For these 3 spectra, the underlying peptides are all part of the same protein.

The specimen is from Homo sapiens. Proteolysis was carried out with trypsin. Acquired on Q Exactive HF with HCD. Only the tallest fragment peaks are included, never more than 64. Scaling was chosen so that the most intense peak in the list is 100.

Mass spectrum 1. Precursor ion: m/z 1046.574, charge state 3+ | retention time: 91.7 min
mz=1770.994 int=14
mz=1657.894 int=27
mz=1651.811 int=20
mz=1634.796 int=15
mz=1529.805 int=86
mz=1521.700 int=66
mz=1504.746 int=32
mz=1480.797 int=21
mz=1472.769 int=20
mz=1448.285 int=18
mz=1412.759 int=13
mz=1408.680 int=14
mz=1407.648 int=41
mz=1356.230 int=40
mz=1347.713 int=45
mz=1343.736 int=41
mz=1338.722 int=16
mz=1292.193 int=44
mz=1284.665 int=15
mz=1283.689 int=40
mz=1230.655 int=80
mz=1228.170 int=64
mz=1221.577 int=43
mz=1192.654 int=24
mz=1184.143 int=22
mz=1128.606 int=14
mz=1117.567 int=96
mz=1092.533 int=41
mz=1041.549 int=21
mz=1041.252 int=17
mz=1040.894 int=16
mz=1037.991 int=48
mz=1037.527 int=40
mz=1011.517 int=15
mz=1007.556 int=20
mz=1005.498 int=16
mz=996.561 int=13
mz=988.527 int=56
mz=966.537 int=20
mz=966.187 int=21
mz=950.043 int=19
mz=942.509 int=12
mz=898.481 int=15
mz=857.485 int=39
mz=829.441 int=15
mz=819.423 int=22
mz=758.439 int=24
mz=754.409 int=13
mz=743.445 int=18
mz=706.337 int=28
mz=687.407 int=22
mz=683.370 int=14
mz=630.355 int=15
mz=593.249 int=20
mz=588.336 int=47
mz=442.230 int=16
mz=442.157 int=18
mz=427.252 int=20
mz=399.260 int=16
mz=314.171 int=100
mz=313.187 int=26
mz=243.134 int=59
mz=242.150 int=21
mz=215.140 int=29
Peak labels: 630.355: y5, 743.445: y6 +L, 857.485: y7 +N, 988.527: y8 +M, 1117.567: y9 +E, 1230.655: y10 +I, 1343.736: y11 +L, 1472.769: y12 +E, 1529.805: y13 +G, 1657.894: y14 +K, 829.441: y14^2, 1770.994: y15 +L, 950.043: y16^2 +K, 1007.556: y17^2 +D, 1128.606: y19^2 +EI, 1192.654: y20^2 +Q, 1228.170: y21^2 +A, 1292.193: y22^2 +Q, 1356.230: y23^2 +Q, 1412.759: y24^2 +L, 1448.285: y25^2 +A, 243.134: b2 +LE, 314.171: b3 +A, 427.252: b4 +L, 683.370: b6 +QQ, 754.409: b7 +A, 1011.517: b9 +QE, 1480.797: b13, 1184.143: y20-17^2, 1283.689: y22-17^2, 1347.713: y23-17^2, 215.140: a2, 399.260: a4, 1040.894: precursor-17^3, 242.150: internal LQ, 313.187: internal ALQ, 442.230: internal EALQ
Hits:
#1 LEALQQAQEIDKLKGELIEMNLQIVDR: 0.99

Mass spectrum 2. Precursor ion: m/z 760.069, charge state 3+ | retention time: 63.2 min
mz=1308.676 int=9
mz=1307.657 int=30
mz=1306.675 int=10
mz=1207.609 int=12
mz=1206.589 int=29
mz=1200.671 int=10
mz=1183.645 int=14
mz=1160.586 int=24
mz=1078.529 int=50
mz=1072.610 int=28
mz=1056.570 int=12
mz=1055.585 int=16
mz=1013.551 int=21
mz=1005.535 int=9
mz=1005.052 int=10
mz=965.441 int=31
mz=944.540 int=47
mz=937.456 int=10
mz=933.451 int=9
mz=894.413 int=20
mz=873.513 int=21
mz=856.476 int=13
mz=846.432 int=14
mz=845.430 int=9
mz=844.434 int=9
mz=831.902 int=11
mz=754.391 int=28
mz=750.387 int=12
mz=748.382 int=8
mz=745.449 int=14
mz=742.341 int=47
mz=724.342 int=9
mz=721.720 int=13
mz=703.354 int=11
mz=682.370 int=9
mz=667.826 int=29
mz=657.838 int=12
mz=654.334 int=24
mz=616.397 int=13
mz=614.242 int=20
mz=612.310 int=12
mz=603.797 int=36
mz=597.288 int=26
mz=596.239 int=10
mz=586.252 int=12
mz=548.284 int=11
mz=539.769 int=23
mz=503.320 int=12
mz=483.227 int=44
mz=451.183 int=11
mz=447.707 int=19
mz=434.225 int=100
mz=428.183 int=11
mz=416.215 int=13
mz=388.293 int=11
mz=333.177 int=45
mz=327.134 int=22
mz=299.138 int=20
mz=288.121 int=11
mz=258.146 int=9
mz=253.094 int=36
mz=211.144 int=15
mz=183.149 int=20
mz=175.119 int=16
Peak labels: 388.293: y3 +KLK, 503.320: y4 +D, 616.397: y5 +I, 745.449: y6 +E, 873.513: y7 +Q, 944.540: y8 +A, 1072.610: y9 +Q, 1200.671: y10 +Q, 1013.551: y17^2, 721.720: y18^3 +H, 253.094: b2 +DH, 894.413: b7, 447.707: b7^2, 965.441: b8 +A, 483.227: b8^2, 1078.529: b9 +L, 539.769: b9^2, 1206.589: b10 +Q, 603.797: b10^2, 667.826: b11^2 +Q, 703.354: b12^2 +A, 831.902: b14^2 +QE, 856.476: y7-17, 1055.585: y9-17, 1183.645: y10-17, 1005.052: y17-17^2, 937.456: a8, 754.391: precursor-17^3
Hits:
#1 DHENRLEALQQAQEIDKLK: 0.99

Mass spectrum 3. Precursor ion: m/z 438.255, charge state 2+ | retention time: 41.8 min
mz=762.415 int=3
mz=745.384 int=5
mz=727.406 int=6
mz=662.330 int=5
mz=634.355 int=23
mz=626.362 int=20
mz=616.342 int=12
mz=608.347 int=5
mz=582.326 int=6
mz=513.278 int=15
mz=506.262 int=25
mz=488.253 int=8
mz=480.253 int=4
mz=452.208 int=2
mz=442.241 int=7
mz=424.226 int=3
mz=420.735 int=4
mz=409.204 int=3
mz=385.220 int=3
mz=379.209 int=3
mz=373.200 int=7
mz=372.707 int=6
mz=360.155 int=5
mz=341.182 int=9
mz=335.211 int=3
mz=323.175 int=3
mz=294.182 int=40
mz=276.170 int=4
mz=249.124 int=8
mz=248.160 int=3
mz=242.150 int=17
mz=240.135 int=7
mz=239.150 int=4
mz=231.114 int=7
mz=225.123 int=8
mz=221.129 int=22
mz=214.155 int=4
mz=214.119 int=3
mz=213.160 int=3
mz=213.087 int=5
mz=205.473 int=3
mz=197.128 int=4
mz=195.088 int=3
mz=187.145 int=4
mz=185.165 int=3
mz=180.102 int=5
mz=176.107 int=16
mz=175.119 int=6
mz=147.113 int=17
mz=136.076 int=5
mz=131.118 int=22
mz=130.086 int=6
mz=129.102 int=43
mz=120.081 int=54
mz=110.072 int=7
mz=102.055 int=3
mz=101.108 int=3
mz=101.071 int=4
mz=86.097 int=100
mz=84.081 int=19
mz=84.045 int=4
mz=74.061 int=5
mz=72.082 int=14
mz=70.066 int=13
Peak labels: 147.113: y1 +K, 294.182: y2 +F, 409.204: y3 +D, 506.262: y4 +P, 634.355: y5 +K, 762.415: y6 +Q, 242.150: b2 +LQ, 582.326: b5 +KPD, 129.102: y1-18, 130.086: y1-17, 276.170: y2-18, 488.253: y4-18, 616.342: y5-18, 745.384: y6-17, 372.707: y6-18^2, 373.200: y6-17^2, 225.123: b2-17, 214.155: a2, 213.087: internal PD, 341.182: internal KPD, 360.155: internal PDF, 70.066: immonium P, 84.045: immonium Q-17, 84.081: immonium K-17, 86.097: immonium L/I, 101.071: immonium Q, 101.108: immonium K, 120.081: immonium F
Hits:
#1 LQKPDFK: 0.99

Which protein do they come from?
Ribosome quality control complex subunit NEMF (NEMF, O60524).

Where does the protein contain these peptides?
LQKPDFK (41-47), DHENRLEALQQAQEIDKLK (329-347), LEALQQAQEIDKLKGELIEMNLQIVDR (334-360).

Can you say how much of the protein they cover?
The peptides cover 39 of the 1076 residues, i.e. 4%.